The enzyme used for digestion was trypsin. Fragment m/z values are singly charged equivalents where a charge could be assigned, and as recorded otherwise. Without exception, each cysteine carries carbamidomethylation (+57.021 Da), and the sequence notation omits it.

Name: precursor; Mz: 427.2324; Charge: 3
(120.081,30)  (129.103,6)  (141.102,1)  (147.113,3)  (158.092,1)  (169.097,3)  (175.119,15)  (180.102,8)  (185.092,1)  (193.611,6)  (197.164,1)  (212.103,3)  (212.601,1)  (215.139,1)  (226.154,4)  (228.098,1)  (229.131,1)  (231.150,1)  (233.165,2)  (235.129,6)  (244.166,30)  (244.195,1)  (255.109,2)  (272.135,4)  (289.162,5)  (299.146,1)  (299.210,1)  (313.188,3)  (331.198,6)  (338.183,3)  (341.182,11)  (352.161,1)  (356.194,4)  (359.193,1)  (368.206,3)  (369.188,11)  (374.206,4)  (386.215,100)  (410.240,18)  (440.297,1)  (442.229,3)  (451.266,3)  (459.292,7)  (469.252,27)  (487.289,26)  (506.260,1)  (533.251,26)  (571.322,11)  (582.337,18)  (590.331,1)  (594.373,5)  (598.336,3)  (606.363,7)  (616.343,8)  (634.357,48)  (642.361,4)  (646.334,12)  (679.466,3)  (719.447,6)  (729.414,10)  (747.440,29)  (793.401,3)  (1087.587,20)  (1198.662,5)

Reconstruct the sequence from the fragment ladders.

Given a precursor m/z of 427.2324 and a charge of 3+, the neutral mass equals 1278.675 Da.

Stepping through the y ions from the C-terminus, beginning from water plus a proton (19.018):
y1 175.119: +156.101 = R
y2 289.162: +114.043 = N
y3 386.215: +97.053 = P
y4 533.251: +147.036 = M(+15.99)
y5 646.334: +113.083 = L/I
y6 793.401: +147.067 = F
The whole peptide (MH+) lies 486.28 above the last y ion, matching a gap that this step does not resolve

The b-ion series, read from the N-terminus, with a start of 1.007 (one proton):
b 374.206: +373.199 = a gap that this step does not resolve
b 487.289: +113.083 = L/I
b 634.357: +147.068 = F
b 747.440: +113.083 = L/I

What the steps support is <gap 373.199>LFLM[+15.9949]PNR; they leave the rest open. I and L are not distinguished.

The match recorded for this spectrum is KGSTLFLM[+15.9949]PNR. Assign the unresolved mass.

The gap of 373.199 is KGST, calculated 373.196.
Peptide mass: 1278.675 Da (calculated).

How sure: 99%
Fragment assignments:
- y3, 386.215
- b6, 634.357
- immonium F, 120.081
- b7, 747.440
- y4-CH4SO, 469.252
- y4, 533.251
- b5, 487.289
- y10-CH4SO, 1087.587
- y5-CH4SO, 582.337
- y1, 175.119
- y5, 646.334
- y3-NH3, 369.188
- b6-H2O, 616.343
- a6, 606.363
- a5, 459.292
- a7, 719.447
- y3²⁺, 193.611
- y2, 289.162
- b4, 374.206
- y2-NH3, 272.135
- b4-H2O, 356.194
- y3-H2O, 368.206
- internal PN, 212.103
- b2-NH3, 169.097
- y6, 793.401
- y1-NH3, 158.092
- internal GSTL, 359.193
- internal TL, 215.139